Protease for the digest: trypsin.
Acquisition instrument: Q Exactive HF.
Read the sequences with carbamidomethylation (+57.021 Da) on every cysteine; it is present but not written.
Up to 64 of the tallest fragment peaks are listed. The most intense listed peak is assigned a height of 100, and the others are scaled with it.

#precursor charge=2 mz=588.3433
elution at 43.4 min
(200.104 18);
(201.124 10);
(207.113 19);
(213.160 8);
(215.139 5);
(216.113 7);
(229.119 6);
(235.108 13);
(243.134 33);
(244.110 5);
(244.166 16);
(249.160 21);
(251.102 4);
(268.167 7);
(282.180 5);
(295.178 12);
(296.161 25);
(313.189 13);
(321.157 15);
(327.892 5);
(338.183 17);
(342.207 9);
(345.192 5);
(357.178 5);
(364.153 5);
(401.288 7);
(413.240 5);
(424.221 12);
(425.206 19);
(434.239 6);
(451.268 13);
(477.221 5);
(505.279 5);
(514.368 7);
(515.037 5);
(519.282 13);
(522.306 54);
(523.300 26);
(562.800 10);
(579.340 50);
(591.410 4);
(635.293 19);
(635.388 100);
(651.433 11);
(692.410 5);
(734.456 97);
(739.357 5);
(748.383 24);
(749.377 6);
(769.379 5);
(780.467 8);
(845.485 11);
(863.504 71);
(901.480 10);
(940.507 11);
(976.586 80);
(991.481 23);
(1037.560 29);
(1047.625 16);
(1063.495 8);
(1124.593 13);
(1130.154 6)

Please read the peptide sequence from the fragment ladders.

The precursor is at m/z 588.3433, its charge is 2+, and its neutral mass is 1174.672 Da.

y ions read from the C-terminal end; the starting point is water plus a proton (19.018):
y2 338.183: +319.165 = maybe R + Y; order not shown
y3 451.268: +113.085 = L/I
y4 522.306: +71.038 = A
y5 635.388: +113.082 = L/I
y6 734.456: +99.068 = V
y7 863.504: +129.048 = E
y8 976.586: +113.082 = L/I
y9 1047.625: +71.039 = A
From the last y ion to the whole peptide (MH+): 128.05 = Q

b ladder, starting at 1.007 for a proton, read from the N-terminus:
b2 200.104: +199.097 = maybe A + Q; order not shown
b3 313.189: +113.085 = L/I

Result: QALEVLAL[319.165], incomplete where a mass is shown. Read L as L or I.

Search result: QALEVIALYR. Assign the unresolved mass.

319.165 Da is YR, whose residues add up to 319.164.
Total: 1174.671 Da calculated, 1174.672 Da from the precursor.

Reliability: near certain
Matched peaks: 200.104 b2, 201.124 int EV-CO, 213.160 int VI, 215.139 int LE-CO, 229.119 int EV, 243.134 int LE, 295.178 b3-H2O, 296.161 b3-NH3, 313.189 b3, 321.157 y2-NH3, 338.183 y2, 413.240 int ALEV, 424.221 b4-H2O, 425.206 b4-NH3, 434.239 y3-NH3, 451.268 y3, 505.279 y4-NH3, 522.306 y4, 579.340 precursor-H2O^2, 635.388 y5, 734.456 y6, 845.485 y7-H2O, 863.504 y7, 976.586 y8, 1047.625 y9